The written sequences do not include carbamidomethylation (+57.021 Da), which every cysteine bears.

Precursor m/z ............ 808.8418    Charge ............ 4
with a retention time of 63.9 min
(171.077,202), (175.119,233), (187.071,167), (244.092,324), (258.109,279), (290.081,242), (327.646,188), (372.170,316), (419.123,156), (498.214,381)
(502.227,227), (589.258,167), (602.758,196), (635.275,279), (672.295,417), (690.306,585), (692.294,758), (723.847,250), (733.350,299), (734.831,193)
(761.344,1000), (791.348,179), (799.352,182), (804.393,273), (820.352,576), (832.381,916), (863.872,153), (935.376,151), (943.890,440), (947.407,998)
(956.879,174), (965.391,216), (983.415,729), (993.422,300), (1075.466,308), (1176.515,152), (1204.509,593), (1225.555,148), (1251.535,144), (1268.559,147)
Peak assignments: no assignments
Peptide: unassigned
Precursor neutral mass: 3231.338 Da

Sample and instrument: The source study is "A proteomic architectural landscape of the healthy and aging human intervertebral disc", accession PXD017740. Species sampled: Homo sapiens. Spatial proteomics of human lumbar intervertebral discs from a young and an aged cadaver, sampling 11 locations (outer and inner annulus fibrosus, nucleus pulposus and transition zone) across three disc levels to build a reference proteome and describe age-related changes. Conditions of this sample: material: intervertebral disc; extract: 4M guanidine hydrochloride extract, tryptic peptides; fraction: high pH reversed-phase fraction 2. The peptides result from digestion with trypsin. Acquisition: HCD on Orbitrap Fusion Lumos.